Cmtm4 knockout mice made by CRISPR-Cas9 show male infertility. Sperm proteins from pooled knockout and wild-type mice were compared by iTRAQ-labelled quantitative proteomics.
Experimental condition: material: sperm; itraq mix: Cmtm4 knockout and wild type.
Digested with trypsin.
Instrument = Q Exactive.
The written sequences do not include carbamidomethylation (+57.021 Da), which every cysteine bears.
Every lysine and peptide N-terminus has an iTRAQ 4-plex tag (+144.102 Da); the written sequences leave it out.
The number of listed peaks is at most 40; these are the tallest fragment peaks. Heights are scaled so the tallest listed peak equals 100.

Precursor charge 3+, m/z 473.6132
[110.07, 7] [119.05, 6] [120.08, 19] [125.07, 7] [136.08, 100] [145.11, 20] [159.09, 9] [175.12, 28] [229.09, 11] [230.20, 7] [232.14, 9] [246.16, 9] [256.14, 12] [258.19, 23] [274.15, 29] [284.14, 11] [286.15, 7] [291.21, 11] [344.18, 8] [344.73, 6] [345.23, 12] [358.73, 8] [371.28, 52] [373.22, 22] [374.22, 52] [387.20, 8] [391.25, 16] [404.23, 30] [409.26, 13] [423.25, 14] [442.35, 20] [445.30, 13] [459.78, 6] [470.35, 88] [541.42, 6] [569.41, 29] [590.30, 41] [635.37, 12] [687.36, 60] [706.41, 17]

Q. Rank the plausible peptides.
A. LLVVYPWTQR
How sure: confident, 99%
Other possibilities: none close

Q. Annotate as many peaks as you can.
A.
imm Y: 136.08
cleaved tag: 145.11
imm W: 159.09
y1: 175.12
a1: 230.20
internal PW-CO: 256.14
b1: 258.19
internal PW: 284.14
y2-NH3: 286.15
y5++: 344.18
b2: 371.28
y3-NH3: 387.20
y3: 404.23
a3: 442.35
b3: 470.35
a4: 541.42
b4: 569.41
y4: 590.30
y5: 687.36

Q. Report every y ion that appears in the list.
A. y1, y3, y4 and y5.

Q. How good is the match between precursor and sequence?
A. The m/z should be 473.6141 in theory, so the error is -1.8 ppm.

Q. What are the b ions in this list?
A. b1, b2, b3 and b4.